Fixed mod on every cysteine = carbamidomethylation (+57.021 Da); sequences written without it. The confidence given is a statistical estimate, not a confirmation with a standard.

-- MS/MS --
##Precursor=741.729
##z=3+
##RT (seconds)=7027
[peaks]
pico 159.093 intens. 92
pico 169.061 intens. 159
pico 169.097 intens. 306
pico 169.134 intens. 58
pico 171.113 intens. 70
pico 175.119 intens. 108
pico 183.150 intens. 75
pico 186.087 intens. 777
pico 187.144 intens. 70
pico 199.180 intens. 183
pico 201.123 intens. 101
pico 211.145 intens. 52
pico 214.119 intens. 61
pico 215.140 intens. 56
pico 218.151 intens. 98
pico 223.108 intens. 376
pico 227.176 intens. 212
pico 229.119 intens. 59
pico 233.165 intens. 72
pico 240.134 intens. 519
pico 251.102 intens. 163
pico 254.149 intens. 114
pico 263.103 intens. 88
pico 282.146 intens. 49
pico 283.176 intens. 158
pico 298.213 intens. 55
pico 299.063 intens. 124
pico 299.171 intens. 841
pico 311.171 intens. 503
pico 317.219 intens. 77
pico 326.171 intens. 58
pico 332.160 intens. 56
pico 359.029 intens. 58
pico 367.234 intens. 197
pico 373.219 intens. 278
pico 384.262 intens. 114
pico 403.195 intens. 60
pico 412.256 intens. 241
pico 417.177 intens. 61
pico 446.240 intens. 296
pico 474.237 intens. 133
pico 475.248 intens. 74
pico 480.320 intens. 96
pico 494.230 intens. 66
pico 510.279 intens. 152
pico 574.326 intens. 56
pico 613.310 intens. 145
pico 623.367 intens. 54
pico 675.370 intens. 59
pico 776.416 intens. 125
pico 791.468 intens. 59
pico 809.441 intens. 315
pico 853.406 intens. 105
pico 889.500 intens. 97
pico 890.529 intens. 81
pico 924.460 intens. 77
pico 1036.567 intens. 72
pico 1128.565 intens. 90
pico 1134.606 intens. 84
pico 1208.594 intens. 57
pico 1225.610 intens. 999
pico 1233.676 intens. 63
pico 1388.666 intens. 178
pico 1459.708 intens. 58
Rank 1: GQLLIPAAAYPGFDWLHPTR, 99%
Elemental formula: C106H155N27O26
Explained intensity: 68%
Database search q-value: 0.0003
Order not shown by the fragments: G1-Q2, I5-A8, G12-F13, P18-T19
Labelled peaks: 1225.61: y_10; 299.17: b_3; 186.09: b_2; 240.13: int(PAA); 311.17: int(PAAA); 809.44: y_6; 169.10: int(PA); 373.22: y_3; 412.26: b_4; 227.18: int(LL); 199.18: int(LL-CO); 1388.67: y_11; 169.06: b_2-NH3; 510.28: y_4; 613.31: y_10²⁺; 474.24: int(PAAAY); 384.26: a_4; 175.12: y_1; 159.09: imm(W); 1128.57: y_9; 263.10: int(FD); 924.46: y_7; 183.15: int(IP-CO); 214.12: int(AAA); 417.18: int(PGFD); 403.20: int(AAYP); 1459.71: y_12; 1208.59: y_10-NH3; 332.16: int(AYP); 623.37: y_5; 211.15: int(IP); 282.15: b_3-NH3

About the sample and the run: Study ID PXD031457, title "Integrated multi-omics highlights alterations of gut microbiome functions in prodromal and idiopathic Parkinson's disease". Sample conditions: organism: human gut metagenome; material: feces. Proteolysis: trypsin. Spectrometer: Q Exactive HF.